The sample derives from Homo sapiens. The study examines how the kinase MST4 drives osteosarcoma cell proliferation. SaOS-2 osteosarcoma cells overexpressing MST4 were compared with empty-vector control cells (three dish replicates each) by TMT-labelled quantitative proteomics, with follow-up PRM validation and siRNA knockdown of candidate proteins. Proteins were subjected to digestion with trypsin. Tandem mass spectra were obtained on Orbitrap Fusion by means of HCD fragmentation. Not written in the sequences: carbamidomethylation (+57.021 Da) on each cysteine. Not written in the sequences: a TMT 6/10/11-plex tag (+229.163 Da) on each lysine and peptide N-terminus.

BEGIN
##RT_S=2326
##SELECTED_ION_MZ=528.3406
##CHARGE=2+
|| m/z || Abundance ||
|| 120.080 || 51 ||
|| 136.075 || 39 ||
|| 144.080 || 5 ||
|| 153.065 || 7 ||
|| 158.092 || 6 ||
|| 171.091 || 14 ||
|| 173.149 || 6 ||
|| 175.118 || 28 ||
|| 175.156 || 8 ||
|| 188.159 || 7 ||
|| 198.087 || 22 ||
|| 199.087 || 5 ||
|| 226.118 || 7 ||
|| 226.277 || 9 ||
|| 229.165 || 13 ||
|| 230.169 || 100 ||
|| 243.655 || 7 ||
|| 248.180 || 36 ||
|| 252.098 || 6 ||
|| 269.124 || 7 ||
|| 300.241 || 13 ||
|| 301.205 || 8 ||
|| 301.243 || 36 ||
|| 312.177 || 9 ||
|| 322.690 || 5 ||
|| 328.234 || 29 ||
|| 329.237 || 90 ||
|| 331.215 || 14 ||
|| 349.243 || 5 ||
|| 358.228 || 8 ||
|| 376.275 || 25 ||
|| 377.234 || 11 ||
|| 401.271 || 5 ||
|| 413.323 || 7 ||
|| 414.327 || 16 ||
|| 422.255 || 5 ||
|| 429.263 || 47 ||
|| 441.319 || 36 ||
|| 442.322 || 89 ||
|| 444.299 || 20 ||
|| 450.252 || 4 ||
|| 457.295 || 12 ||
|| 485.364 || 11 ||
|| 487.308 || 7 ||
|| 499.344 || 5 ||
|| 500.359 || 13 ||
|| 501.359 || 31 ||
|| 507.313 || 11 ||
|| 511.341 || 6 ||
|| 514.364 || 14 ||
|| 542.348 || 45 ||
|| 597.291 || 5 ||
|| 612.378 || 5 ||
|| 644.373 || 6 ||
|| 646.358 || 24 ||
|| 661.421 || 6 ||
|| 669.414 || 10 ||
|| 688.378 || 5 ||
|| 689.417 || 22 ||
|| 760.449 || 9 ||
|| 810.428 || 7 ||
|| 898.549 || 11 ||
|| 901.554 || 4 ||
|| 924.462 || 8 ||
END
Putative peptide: TLPAGVLR (90%)
PTMs: only the fixed ones
Molecular formula: C45[13C]4H87N12[15N]O12
Calculated monoisotopic mass: 1054.6702 Da
Backbone bonds with an ion: 4 of 7
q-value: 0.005
Protein match: Dendritic cell nuclear protein 1 (DCANP1, Q8TF63)
Order not shown by the fragments: P3-G5, V6-L7
What each peak is: y_1 (175.12); y_6 (612.38); b_1 (331.22); b_2 (444.30); b_5 (669.41); y_1-NH3 (158.09); intact tag (230.17)